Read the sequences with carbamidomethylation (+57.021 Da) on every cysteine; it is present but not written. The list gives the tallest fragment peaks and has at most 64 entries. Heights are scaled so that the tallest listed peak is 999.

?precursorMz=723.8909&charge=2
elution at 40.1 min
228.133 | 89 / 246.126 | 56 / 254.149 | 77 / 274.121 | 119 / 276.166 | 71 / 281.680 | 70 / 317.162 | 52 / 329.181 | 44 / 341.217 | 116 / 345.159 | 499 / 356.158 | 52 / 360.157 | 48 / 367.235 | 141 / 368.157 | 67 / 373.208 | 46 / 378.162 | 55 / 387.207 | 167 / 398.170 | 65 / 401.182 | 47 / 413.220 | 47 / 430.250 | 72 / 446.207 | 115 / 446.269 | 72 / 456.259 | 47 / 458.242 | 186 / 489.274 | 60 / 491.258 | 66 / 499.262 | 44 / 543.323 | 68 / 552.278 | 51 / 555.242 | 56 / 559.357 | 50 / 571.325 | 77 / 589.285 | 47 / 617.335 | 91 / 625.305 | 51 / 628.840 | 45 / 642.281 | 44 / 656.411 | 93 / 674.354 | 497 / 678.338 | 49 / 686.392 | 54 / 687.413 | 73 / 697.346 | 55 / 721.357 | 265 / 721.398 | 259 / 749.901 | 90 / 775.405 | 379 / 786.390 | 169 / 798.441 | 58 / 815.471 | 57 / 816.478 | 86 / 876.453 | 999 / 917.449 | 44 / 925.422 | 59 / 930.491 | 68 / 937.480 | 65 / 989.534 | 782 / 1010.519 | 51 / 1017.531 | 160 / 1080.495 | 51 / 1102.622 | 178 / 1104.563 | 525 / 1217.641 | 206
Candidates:
- ALCLLTTGQNVTR, probability 99%
Molecular formula: C60H107N19O20S
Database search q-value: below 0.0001
Neutral mass: 1445.767 Da
Residues the ladder does not order: A1-C3, N10-V11, T12-R13
Identified fragments: 246.126 [internal LC-CO] | 274.121 [internal LC] | 276.166 [y2] | 317.162 [a3] | 345.159 [b3] | 373.208 [internal LTTG] | 387.207 [internal LCL] | 430.250 [a4] | 458.242 [b4] | 489.274 [y4] | 571.325 [b5] | 617.335 [y5] | 674.354 [y6] | 775.405 [y7] | 876.453 [y8] | 989.534 [y9] | 1102.622 [y10]
Another precursor seems to contribute: NLLSSDQQLAVTR, charge 2, m/z 722.89; its peaks: 228.133 [b2] | 341.217 [b3] | 446.269 [y4] | 559.357 [y5] | 687.413 [y6] | 815.471 [y7] | 1017.531 [y9] | 1104.563 [y10] | 1217.641 [y11]

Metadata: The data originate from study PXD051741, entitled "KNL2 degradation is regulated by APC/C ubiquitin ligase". The sample comes from Arabidopsis thaliana. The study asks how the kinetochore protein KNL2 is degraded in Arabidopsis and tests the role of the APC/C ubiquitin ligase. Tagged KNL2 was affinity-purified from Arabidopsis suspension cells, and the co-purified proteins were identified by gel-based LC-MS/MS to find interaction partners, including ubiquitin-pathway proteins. Sample conditions: extract: IgG bead affinity purification, in-gel tryptic digest. For digestion, trypsin was used. Instrument used: maXis.